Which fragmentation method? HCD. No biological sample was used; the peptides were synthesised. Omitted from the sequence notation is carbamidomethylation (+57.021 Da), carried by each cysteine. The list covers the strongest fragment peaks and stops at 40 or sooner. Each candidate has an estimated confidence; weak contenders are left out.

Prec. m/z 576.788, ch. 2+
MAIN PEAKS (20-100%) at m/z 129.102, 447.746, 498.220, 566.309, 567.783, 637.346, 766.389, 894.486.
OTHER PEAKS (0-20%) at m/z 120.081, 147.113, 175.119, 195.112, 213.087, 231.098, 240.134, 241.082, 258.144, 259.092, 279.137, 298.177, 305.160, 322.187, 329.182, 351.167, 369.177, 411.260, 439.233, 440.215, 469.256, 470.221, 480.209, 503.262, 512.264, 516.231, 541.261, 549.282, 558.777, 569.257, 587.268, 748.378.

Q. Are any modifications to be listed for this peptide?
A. No, there is none to report.

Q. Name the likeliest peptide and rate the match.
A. {"EEKEAPFFR": 0.99}

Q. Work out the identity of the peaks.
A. 120.081 immonium F | 175.119 y1 | 231.098 a2 | 240.134 EK-H2O internal | 241.082 b2-H2O | 258.144 EK internal | 259.092 b2 | 305.160 y2-NH3 | 322.187 y2 | 329.182 KEA internal | 369.177 b3-H2O | 439.233 y7-NH3^2 | 447.746 y7^2 | 469.256 y3 | 498.220 b4-H2O | 503.262 y8-H2O^2 | 512.264 y8^2 | 516.231 b4 | 549.282 y4-NH3 | 566.309 y4 | 567.783 precursor-H2O^2 | 569.257 b5-H2O | 587.268 b5 | 637.346 y5 | 748.378 y6-H2O | 766.389 y6 | 894.486 y7